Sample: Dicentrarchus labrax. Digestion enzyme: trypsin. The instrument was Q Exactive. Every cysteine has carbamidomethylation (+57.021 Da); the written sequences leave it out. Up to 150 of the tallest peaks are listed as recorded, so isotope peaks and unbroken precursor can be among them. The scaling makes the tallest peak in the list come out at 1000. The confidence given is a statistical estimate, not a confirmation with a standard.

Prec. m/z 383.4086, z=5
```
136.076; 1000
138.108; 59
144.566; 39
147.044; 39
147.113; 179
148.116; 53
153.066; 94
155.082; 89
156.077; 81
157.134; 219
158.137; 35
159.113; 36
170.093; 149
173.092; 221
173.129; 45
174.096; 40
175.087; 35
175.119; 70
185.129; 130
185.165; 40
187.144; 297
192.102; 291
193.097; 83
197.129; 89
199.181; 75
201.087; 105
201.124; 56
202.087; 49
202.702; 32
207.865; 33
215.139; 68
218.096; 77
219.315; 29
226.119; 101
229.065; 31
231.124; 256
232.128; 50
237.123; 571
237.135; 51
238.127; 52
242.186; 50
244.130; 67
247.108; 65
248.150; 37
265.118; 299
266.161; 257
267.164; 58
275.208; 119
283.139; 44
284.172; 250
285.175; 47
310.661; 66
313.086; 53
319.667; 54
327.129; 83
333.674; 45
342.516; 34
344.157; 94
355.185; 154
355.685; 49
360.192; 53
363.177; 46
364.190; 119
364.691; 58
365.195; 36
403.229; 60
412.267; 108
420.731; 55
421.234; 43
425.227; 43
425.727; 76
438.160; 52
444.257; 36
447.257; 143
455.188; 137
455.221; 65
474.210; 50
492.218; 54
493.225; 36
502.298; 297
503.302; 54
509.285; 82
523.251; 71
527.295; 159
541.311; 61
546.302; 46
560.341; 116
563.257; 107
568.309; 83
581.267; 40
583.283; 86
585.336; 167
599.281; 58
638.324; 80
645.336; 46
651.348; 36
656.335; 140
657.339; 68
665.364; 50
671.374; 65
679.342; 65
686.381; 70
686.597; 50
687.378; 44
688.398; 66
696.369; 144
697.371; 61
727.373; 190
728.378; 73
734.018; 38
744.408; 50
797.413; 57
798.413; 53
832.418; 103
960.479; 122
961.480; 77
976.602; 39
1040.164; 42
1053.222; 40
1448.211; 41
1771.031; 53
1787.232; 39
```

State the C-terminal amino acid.
Lysine (K).

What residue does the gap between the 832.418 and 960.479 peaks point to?
They sit 128.061 apart, and that matches glutamine (Q) (residue mass 128.059).

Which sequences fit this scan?
YTLKPNDQILAEDKHK
Probability: 99%
Lower-ranked matches: n/a

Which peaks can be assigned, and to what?
immonium Y 136.076, y1 147.113, y1 13C 148.116, a2 237.123, a2 13C 238.127, b2-18 247.108, b2 265.118, y2-18 266.161, y2-18 13C 267.164, y2 284.172, y2 13C 285.175, y5-18^2 319.667, PND internal 327.129, y6-18^2 355.185, y6-18^2 13C 355.685, b3-18 360.192, y6^2 364.190, y6^2 13C 364.691, y6^2 13C2 365.195, y3 412.267, y7^2 420.731, y7^2 13C 421.234, PNDQ internal 455.188, KPND internal 455.221, y4-18 509.285, y4 527.295, b5-18 585.336, y5-18 638.324, y5 656.335, y5 13C 657.339, y6 727.373, y6 13C 728.378, b7 832.418, b8 960.479, b8 13C 961.480

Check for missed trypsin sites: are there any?
1 found, after K14.

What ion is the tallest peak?
m/z 136.076 is assigned as immonium Y, that is, the immonium ion of tyrosine.